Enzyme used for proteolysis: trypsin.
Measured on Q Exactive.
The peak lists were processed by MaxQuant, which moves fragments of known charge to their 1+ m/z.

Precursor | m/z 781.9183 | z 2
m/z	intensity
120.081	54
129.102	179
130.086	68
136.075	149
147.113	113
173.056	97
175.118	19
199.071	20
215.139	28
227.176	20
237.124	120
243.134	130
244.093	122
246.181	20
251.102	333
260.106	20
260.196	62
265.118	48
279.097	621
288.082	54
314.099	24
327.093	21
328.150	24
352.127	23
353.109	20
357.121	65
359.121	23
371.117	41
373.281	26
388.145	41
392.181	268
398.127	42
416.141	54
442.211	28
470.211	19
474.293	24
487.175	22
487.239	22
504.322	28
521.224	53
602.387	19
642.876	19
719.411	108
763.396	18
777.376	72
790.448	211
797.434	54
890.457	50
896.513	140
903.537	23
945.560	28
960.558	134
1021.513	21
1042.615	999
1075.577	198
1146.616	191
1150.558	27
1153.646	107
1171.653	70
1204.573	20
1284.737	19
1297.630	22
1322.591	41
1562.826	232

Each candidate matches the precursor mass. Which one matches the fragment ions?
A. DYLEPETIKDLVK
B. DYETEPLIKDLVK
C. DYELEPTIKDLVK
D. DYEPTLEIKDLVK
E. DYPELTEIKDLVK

A fits best. Matched b and y ions stand at 13 for A, 8 for B, 10 for C, 8 for D and 9 for E.

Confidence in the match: 99%
Labelled peaks: 1042.615 (y9); 279.097 (b2); 251.102 (a2); 392.181 (b3); 1562.826 (parent); 129.102 (y1-H2O); 136.075 (immonium Y); 243.134 (internal LE); 147.113 (y1); 1153.646 (y10-H2O); 1171.653 (y10); 130.086 (y1-NH3); 521.224 (b4); 215.139 (internal TI); 945.560 (y8); 328.150 (internal PET); 474.293 (y4); 246.181 (y2); 1204.573 (b10); 602.387 (y5); 1284.737 (y11); 642.876 (y11++)